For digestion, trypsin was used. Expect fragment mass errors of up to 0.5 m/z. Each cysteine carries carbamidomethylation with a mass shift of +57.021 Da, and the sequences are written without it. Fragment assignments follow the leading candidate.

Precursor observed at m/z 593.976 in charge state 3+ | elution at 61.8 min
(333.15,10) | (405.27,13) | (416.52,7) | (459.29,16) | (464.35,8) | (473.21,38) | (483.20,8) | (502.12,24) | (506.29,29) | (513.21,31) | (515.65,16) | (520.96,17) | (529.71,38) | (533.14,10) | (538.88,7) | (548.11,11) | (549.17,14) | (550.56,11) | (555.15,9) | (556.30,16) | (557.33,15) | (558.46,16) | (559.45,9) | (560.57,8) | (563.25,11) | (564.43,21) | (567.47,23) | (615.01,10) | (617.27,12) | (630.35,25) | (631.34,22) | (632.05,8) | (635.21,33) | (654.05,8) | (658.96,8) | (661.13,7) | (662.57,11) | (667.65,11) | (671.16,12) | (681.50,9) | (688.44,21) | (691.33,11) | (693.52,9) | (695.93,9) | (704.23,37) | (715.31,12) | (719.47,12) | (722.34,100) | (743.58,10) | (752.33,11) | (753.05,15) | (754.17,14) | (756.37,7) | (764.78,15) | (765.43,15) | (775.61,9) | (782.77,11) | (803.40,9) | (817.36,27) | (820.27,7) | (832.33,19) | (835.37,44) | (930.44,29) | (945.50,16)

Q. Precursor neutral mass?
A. 1778.906 Da. Working: subtract the proton mass 1.00728 from the m/z, then multiply by 3.

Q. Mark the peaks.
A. 405.27 -> y3, 416.52 -> b7^2, 464.35 -> b8-H2O^2, 473.21 -> b8^2, 506.29 -> y4, 529.71 -> b9^2, 538.88 -> y9^2, 617.27 -> y5-H2O, 635.21 -> y5, 688.44 -> b12^2, 704.23 -> b6, 722.34 -> y6, 803.40 -> b14^2, 832.33 -> b7, 835.37 -> y7, 945.50 -> b8

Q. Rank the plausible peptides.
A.
#1 KCSSLQQLISETMVR [almost certain]

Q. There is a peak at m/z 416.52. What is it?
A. m/z 416.52: b7^2, the first 7 residues (KCSSLQQ), charge 2+.

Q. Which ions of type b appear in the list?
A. b6, b7, b8, b9, b12 and b14.

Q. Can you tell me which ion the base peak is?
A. m/z 722.34 is assigned as y6, that is, the last 6 residues (SETMVR), charge 1+.